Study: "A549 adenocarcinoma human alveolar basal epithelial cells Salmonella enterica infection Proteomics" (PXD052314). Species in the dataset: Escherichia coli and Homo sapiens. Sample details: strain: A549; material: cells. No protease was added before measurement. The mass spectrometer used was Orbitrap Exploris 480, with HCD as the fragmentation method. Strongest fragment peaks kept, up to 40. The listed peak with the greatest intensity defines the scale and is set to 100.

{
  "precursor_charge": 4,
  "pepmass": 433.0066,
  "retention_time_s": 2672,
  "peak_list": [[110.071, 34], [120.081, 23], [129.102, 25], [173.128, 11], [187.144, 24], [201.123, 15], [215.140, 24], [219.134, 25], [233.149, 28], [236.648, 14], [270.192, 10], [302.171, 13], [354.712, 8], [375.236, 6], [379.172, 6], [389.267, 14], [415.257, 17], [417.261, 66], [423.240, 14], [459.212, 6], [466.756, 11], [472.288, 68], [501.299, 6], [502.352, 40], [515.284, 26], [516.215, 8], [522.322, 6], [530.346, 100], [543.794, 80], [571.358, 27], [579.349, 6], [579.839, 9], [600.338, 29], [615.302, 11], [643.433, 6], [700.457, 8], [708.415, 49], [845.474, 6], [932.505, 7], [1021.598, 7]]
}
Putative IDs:
#1 RIFILGPSHHVPLSR - firm, 99%
Modified residues: none | Theoretical neutral mass: 1727.9947 Da | Backbone bonds with an ion: 11 of 14 | From protein: Protein MEMO1 (MEMO1, Q9Y316) | Residues: 73-87 | Protein's organism: Homo sapiens | Observed mass: 1727.997 Da | Residues whose order the peaks leave open: R1-I2, L13-R15
Assigned peaks: 110.071 immonium H | 120.081 immonium F | 173.128 LS-CO internal | 201.123 LS internal | 236.648 y(4)²⁺ | 270.192 b(2) | 354.712 y(6)²⁺ | 375.236 y(3) | 379.172 GPSH internal | 389.267 a(3) | 417.261 b(3) | 423.240 y(7)²⁺ | 459.212 PSHH internal | 466.756 y(8)²⁺ | 472.288 y(4) | 502.352 a(4) | 515.284 y(9)²⁺ | 530.346 b(4) | 543.794 y(10)²⁺ | 571.358 y(5) | 600.338 y(11)²⁺ | 643.433 b(5) | 700.457 b(6) | 708.415 y(6) | 845.474 y(7) | 932.505 y(8) | 1021.598 b(9)